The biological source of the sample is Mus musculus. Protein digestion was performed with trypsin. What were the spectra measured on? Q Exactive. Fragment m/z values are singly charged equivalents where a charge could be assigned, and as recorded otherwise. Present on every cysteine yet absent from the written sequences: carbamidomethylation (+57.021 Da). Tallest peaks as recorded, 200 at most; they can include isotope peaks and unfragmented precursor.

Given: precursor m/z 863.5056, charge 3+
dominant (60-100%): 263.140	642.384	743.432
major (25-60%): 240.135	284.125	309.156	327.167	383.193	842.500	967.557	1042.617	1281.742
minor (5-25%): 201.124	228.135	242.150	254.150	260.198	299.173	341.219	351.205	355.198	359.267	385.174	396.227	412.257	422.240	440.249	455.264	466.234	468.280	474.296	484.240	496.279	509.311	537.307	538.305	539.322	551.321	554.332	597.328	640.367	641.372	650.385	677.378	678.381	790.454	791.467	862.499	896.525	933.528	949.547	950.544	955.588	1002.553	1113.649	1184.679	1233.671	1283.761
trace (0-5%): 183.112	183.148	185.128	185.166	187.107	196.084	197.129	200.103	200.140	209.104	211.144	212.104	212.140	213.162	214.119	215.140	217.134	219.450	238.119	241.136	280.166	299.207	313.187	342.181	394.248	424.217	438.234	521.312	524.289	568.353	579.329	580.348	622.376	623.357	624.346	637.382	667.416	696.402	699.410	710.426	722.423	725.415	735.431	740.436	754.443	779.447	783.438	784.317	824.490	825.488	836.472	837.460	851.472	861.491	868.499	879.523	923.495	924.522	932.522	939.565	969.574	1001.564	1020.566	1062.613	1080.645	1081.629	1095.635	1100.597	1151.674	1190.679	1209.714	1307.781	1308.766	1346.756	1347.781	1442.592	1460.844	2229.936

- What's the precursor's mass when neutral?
  From (m/z − 1.00728) × 3 we get 2587.495 Da.

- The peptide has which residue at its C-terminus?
  Lysine (K).

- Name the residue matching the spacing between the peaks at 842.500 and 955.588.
  With a residue mass of 113.084, leucine or isoleucine (L/I) matches the gap of 113.088.

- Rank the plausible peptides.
  VGGINLLTAGALAGVPAASLVTPADVIK, 99%

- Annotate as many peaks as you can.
  642.384 y6, 743.432 y7, 1281.742 y13, 842.500 y8, 383.193 internal PADV, 240.135 internal PAA, 967.557 b11, 284.125 internal PAD, 327.167 internal PAAS, 1042.617 y10, 440.249 internal PAASL, 496.279 internal PADVI, 539.322 internal PAASLV, 1113.649 y11, 955.588 y9, 950.544 b11-NH3, 474.296 y4, 385.174 internal TPAD, 359.267 y3, 228.135 internal IN, 260.198 y2, 896.525 b10, 341.219 internal INL, 650.385 b7-NH3, 641.372 y13++, 554.332 b6, 949.547 b11-H2O, 201.124 internal SL, 254.150 internal GVP, 537.307 b6-NH3, 242.150 internal GAL, 725.415 y7-H2O, 200.140 internal IN-CO, 241.136 internal PAA iso1, 939.565 a11, 313.187 y6-NH3++, 424.217 b5-NH3, 342.181 internal GGIN, 215.140 internal LT, 667.416 b7, 214.119 b3, 197.129 internal VP, 1080.645 b12, 824.490 y8-H2O, 1307.781 b15, 1151.674 b13, 1095.635 y11-H2O, 213.162 internal LV, 200.103 internal AGA, 183.112 internal SL-H2O, 185.166 internal LV-CO, 185.128 internal AL

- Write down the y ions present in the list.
  y2, y3, y4, y6, y7, y8, y9, y10, y11 and y13.